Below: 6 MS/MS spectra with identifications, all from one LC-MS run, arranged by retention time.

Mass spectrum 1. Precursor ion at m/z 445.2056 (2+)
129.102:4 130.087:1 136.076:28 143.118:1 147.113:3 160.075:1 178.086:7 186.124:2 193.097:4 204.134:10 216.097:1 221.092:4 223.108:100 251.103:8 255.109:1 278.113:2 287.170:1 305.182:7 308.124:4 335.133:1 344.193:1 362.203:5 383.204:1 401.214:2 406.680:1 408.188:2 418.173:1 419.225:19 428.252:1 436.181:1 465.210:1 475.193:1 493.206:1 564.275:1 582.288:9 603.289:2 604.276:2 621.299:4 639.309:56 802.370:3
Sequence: SYGYGGTGK
Probability correct: 99%
Other candidates: nothing close
Mods: none; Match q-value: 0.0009; Taxon: Homo sapiens; Precursor neutral mass: 888.397 Da; Stretches of unproven order: none
Peak annotations: 129.102 -> y1-H2O; 130.087 -> y1-NH3; 136.076 -> imm Y; 147.113 -> y1; 186.124 -> y2-H2O; 193.097 -> int YG-CO; 204.134 -> y2; 216.097 -> int GGT; 221.092 -> int YG; 223.108 -> a2; 251.103 -> b2; 278.113 -> int GYG; 287.170 -> y3-H2O; 305.182 -> y3; 308.124 -> b3; 335.133 -> int GYGG; 344.193 -> y4-H2O; 362.203 -> y4; 401.214 -> y5-H2O; 419.225 -> y5; 564.275 -> y6-H2O; 582.288 -> y6; 621.299 -> y7-H2O; 639.309 -> y7; 802.370 -> y8

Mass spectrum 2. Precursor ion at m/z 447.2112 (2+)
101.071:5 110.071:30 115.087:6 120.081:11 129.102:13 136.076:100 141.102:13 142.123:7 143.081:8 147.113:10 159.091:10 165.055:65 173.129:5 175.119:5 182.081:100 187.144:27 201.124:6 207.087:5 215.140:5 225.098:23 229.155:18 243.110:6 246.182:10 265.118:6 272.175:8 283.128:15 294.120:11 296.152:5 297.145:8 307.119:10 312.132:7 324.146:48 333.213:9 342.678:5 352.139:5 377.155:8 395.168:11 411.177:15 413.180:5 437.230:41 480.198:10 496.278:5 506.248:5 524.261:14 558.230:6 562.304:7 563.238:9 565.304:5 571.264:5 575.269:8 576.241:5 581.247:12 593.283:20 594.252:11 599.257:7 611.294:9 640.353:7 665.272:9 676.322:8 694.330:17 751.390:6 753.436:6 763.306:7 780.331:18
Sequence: IWHSSTY
Probability correct: 99%
Other candidates: nothing close
Mods: none; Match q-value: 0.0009; Taxon: Homo sapiens; Precursor neutral mass: 892.408 Da; Stretches of unproven order: none
Peak annotations: 110.071 -> imm H; 136.076 -> imm Y; 159.091 -> imm W; 182.081 -> y1; 207.087 -> int HS-H2O; 225.098 -> int HS; 265.118 -> y2-H2O; 272.175 -> a2; 283.128 -> y2; 294.120 -> int HSS-H2O; 296.152 -> int WH-CO; 297.145 -> b5-H2O++; 312.132 -> int HSS; 324.146 -> int WH; 411.177 -> int WHS; 413.180 -> int HSST; 437.230 -> b3; 506.248 -> b4-H2O; 524.261 -> b4; 576.241 -> y5-H2O; 593.283 -> b5-H2O; 594.252 -> y5; 611.294 -> b5; 694.330 -> b6-H2O; 780.331 -> y6

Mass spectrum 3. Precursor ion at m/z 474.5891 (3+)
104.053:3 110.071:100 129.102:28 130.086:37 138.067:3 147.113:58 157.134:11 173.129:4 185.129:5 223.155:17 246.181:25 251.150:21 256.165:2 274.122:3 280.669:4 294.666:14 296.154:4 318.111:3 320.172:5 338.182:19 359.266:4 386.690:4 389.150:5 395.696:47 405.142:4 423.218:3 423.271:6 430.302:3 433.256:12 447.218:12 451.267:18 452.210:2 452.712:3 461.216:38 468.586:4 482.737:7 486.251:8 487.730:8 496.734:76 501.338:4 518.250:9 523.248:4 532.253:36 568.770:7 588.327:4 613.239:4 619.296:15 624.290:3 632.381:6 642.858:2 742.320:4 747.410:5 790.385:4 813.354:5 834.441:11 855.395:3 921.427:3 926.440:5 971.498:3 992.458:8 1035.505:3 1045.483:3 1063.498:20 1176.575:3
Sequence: HLSIHSDMAAIVK
Probability correct: 99%
Other candidates: nothing close
Mods: none; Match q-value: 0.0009; Taxon: Homo sapiens; Precursor neutral mass: 1420.745 Da; Stretches of unproven order: none
Peak annotations: 104.053 -> imm M; 110.071 -> imm H; 129.102 -> y1-H2O; 130.086 -> y1-NH3; 147.113 -> y1; 157.134 -> int AI-CO; 185.129 -> int AI; 223.155 -> a2; 246.181 -> y2; 251.150 -> b2; 256.165 -> int AAI; 274.122 -> int MAA; 294.666 -> b5++; 318.111 -> int DMA; 320.172 -> b3-H2O; 338.182 -> b3; 359.266 -> y3; 386.690 -> b7-H2O++; 389.150 -> int DMAA; 395.696 -> b7++; 405.142 -> int SDMA; 423.271 -> a4; 430.302 -> y4; 433.256 -> b4-H2O; 451.267 -> b4; 452.210 -> b8-H2O++; 461.216 -> b8++; 468.586 -> prec-H2O+++; 486.251 -> y9++; 487.730 -> b9-H2O++; 496.734 -> b9++; 501.338 -> y5; 523.248 -> b10-H2O++; 532.253 -> b10++; 588.327 -> b5; 632.381 -> y6; 642.858 -> y12++; 747.410 -> y7; 790.385 -> b7; 834.441 -> y8; 921.427 -> b8; 971.498 -> y9; 992.458 -> b9; 1035.505 -> a10; 1045.483 -> b10-H2O; 1063.498 -> b10; 1176.575 -> b11

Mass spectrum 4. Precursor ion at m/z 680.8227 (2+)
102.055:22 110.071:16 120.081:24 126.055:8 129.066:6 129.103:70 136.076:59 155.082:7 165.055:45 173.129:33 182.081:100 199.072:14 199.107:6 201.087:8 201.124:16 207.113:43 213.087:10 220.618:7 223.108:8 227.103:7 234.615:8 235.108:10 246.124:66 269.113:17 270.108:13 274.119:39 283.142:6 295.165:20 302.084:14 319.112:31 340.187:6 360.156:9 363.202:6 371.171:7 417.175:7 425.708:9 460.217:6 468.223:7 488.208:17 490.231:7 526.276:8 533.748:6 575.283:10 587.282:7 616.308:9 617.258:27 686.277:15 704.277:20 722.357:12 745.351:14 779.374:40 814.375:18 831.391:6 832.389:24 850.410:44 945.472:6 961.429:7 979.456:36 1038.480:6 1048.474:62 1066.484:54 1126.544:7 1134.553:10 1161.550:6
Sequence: SFKPDFGAESIY
Probability correct: 99%
Other candidates: nothing close
Mods: none; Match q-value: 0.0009; Taxon: Homo sapiens; Precursor neutral mass: 1359.631 Da; Stretches of unproven order: S1-F2, P4-D5
Peak annotations: 102.055 -> imm E; 120.081 -> imm F; 129.066 -> int GA; 136.076 -> imm Y; 173.129 -> int SI-CO; 182.081 -> y1; 201.087 -> int AE; 201.124 -> int SI; 207.113 -> a2; 213.087 -> int PD; 235.108 -> b2; 295.165 -> y2; 360.156 -> int PDF; 363.202 -> b3; 417.175 -> int PDFG; 425.708 -> b8++; 490.231 -> b9++; 533.748 -> b10++; 575.283 -> b5; 617.258 -> int PDFGAE; 722.357 -> b6; 779.374 -> b7; 832.389 -> b8-H2O; 850.410 -> b8; 979.456 -> b9; 1048.474 -> b10-H2O; 1066.484 -> b10; 1126.544 -> y10; 1161.550 -> b11-H2O

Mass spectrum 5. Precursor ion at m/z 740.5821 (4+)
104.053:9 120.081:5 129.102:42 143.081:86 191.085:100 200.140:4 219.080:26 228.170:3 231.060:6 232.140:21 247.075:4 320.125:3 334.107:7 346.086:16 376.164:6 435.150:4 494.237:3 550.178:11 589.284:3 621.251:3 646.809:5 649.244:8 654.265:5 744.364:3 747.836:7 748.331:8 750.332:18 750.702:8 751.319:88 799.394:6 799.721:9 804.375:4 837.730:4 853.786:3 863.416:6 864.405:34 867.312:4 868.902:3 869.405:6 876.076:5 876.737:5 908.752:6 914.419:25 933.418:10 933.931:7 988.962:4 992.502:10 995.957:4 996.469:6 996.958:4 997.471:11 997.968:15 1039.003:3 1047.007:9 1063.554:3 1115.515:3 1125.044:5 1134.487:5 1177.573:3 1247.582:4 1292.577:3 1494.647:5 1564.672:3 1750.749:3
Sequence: SMDDDFGVVKEEISDDNAKLPC(cam)FN(deam)GR
Probability correct: 98%
Other candidates: nothing close
Mods: carbamidomethylation on C22 and deamidation on N24; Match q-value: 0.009; Taxon: Homo sapiens; Precursor neutral mass: 2958.299 Da; Stretches of unproven order: S1-M2, G7-V8, S14-D15, N17-A18, F23-N24, G25-R26
Peak annotations: 104.053 -> imm M; 120.081 -> imm F; 191.085 -> a2; 200.140 -> int AK; 219.080 -> b2; 228.170 -> int VK; 231.060 -> int DD; 232.140 -> y2; 247.075 -> int MD; 320.125 -> int DFG; 334.107 -> b3; 346.086 -> int DDD; 376.164 -> y6++; 435.150 -> int DDFG; 494.237 -> y4; 589.284 -> y10++; 646.809 -> y11++; 654.265 -> y5; 747.836 -> y13++; 748.331 -> y13++ isotope; 751.319 -> y6; 799.394 -> y21+++; 804.375 -> y14++; 837.730 -> y22+++; 864.405 -> y7; 867.312 -> b8; 868.902 -> y15++; 869.405 -> y15++ isotope; 876.076 -> y23+++; 914.419 -> y24+++; 933.418 -> y16++; 988.962 -> y17-NH3++; 992.502 -> y8; 997.471 -> y17++; 997.968 -> y17++ isotope; 1047.007 -> y18++; 1125.044 -> y20++; 1177.573 -> y10; 1247.582 -> y22-NH3++; 1494.647 -> y13

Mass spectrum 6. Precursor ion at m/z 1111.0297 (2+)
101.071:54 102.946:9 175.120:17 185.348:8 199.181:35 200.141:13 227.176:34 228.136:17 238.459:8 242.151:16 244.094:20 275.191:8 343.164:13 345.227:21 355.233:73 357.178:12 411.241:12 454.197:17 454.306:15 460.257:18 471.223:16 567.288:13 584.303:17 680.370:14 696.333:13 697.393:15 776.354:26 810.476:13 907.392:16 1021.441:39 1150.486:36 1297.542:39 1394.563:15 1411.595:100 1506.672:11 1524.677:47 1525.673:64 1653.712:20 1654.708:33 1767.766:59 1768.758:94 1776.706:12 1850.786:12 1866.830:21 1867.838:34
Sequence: LLQVNEINFENMSNDDAVR
Probability correct: 99%
Other candidates: nothing close
Mods: none; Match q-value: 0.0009; Taxon: Homo sapiens; Precursor neutral mass: 2220.045 Da; Stretches of unproven order: S13-D15, A17-V18
Peak annotations: 101.071 -> imm Q; 175.120 -> y1; 199.181 -> a2; 200.141 -> int QV-CO; 227.176 -> b2; 228.136 -> int QV; 242.151 -> int LQ; 244.094 -> int NE; 343.164 -> int VNE; 345.227 -> y3; 355.233 -> b3; 357.178 -> int NEI; 454.306 -> b4; 460.257 -> y4; 471.223 -> int QVNE; 680.370 -> b6-NH3; 697.393 -> b6; 776.354 -> y7; 810.476 -> b7; 907.392 -> y8; 1021.441 -> y9; 1150.486 -> y10; 1297.542 -> y11; 1394.563 -> y12-NH3; 1411.595 -> y12; 1506.672 -> y13-H2O; 1524.677 -> y13; 1525.673 -> y13 isotope; 1653.712 -> y14; 1654.708 -> y14 isotope; 1767.766 -> y15; 1768.758 -> y15 isotope; 1866.830 -> y16; 1867.838 -> y16 isotope

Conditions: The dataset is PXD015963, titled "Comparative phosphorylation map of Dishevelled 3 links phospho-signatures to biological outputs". The sample derives from Homo sapiens. Recorded for this sample: strain: HEK293T; material: cells, anti-FLAG immunoprecipitate (DVL3 gel band); genotype: FLAG-DVL3 overexpression; treatment: CK2α co-expression; extract: unenriched digest. The digesting enzyme was trypsin. MS/MS on LTQ Orbitrap Elite, fragmentation by HCD.